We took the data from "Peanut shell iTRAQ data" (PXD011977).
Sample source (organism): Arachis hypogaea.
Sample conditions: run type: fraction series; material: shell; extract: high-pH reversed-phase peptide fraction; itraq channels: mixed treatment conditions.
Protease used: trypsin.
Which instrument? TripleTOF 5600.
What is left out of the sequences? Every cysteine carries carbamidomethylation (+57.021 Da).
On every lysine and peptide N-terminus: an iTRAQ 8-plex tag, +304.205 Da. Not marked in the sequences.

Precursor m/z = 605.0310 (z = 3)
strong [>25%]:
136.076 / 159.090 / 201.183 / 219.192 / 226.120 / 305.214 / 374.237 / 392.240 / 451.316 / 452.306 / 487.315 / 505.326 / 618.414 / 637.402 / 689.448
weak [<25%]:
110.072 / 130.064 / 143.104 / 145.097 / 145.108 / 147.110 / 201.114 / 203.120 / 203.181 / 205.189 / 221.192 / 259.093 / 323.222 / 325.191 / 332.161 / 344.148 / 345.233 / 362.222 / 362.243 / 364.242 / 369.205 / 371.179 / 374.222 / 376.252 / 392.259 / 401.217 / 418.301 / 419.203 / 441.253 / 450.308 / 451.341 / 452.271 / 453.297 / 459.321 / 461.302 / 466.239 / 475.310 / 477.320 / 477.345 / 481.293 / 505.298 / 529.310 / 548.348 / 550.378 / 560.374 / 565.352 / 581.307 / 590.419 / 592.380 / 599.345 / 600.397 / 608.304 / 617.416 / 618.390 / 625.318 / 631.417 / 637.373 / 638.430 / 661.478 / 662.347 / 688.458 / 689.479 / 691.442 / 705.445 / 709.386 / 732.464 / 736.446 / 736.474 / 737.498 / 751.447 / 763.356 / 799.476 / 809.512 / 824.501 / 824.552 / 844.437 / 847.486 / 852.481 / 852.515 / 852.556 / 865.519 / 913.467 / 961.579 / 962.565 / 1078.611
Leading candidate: SIIAYPQVWK [near certain]
Modifications: only the fixed ones
Calculated monoisotopic mass: 1812.0759 Da
Precursor mass error: -2.6 ppm
Matched intensity: 42%
Residues whose order the peaks leave open: P6-Q7
Peak identities: 136.076 is Imm-Y | 159.090 is Imm-W | 305.214 is cleaved tag | 332.161 is internal AYP | 392.240 is b1 | 451.316 is y1 | 481.293 is y5^2 | 487.315 is b2-18 | 505.326 is b2 | 590.419 is a3 | 600.397 is b3-18 | 618.414 is b3 | 637.402 is y2 | 689.448 is b4 | 736.474 is y3 | 847.486 is y4-17 | 852.515 is b5 | 961.579 is y5